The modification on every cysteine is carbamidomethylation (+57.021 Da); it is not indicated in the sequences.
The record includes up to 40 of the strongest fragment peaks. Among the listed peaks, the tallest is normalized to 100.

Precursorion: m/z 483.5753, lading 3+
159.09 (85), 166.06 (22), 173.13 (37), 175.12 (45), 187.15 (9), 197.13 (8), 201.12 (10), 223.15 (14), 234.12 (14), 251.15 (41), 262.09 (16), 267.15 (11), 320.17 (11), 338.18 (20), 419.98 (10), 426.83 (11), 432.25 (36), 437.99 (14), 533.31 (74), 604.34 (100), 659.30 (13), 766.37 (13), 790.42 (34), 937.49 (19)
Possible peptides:
1. IHNM[+15.9949]FWATKER (0.99)
Modifications: oxidation on M4 | Precursor error: +0.7 ppm | Explained intensity: 73% | Bond coverage: 7 of 10 | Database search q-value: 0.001 | Measured neutral mass: 1447.704 Da | Order not fixed by the main ion series: I1-H2, N3-M4, K9-E10
Fragment ions: {"imm. W": 159.09, "y1": 175.12, "a2": 223.15, "b2": 251.15, "int NM[+15.9949]": 262.09, "y4^2+": 267.15, "y3": 432.25, "y4": 533.31, "y5": 604.34, "b5": 659.30, "y6": 790.42, "y7": 937.49}

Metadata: Field populations of the nitrogen-fixing cyanobacterium Trichodesmium were sampled over a diel cycle in the subtropical Atlantic to follow day-night oscillations of the proteome. Colonies were collected in biological triplicate at several time points, and the study asks how photosynthesis and nitrogen fixation can occur together during the day. Digestion was done with trypsin. Recorded on Q Exactive HF.